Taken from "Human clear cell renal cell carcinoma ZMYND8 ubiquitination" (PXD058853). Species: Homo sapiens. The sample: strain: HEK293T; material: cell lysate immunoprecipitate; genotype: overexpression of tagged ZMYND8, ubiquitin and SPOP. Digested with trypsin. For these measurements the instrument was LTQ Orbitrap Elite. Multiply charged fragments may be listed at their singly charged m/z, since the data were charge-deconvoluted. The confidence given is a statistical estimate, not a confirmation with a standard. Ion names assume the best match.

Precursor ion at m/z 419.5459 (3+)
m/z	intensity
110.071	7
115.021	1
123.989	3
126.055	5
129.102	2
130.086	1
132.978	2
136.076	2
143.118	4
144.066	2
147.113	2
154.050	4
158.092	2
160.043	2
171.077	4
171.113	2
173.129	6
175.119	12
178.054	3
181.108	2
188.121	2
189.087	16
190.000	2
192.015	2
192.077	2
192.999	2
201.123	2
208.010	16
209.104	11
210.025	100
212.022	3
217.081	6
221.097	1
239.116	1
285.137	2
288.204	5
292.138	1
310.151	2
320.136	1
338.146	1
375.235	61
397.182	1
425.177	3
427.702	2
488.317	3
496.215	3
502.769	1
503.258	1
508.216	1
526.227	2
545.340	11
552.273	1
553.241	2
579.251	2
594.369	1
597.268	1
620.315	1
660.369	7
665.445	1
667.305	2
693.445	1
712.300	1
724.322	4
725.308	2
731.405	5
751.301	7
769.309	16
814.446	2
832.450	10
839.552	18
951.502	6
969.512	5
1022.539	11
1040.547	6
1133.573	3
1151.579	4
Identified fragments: {"375.24": "y3", "769.31": "b8", "189.09": "a2", "175.12": "y1", "545.34": "y5", "209.10": "int(AH)", "1022.54": "y10-H2O", "832.45": "y8", "660.37": "y6", "110.07": "imm. H", "751.30": "b8-H2O", "217.08": "b2", "951.50": "y9-H2O", "1040.55": "y10", "173.13": "int(IS-CO)", "288.20": "y2", "731.41": "y7", "969.51": "y9", "143.12": "int(GI-CO)", "1151.58": "y11-H2O", "425.18": "b4", "488.32": "y4", "188.12": "y3^2+", "526.23": "b5", "814.45": "y8-H2O", "310.15": "int(AHT)", "181.11": "int(AH-CO)", "158.09": "y1-NH3", "201.12": "int(IS)", "171.11": "int(GI)", "579.25": "b6-H2O", "597.27": "b6", "712.30": "b7", "397.18": "a4", "508.22": "b5-H2O", "239.12": "int(HT)", "338.15": "int(EAH)", "320.14": "int(EAH-H2O)", "292.14": "int(AHT-H2O)"}
Ranking:
* SEAHTADGISIR, near certain, 99%
Mods: none; Theoretical neutral mass: 1255.6157 Da; Precursor mass error: +0.2 ppm; Cleavages seen: 10 of 11; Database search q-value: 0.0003; Species: Homo sapiens; Residues the ladder does not order: S1-E2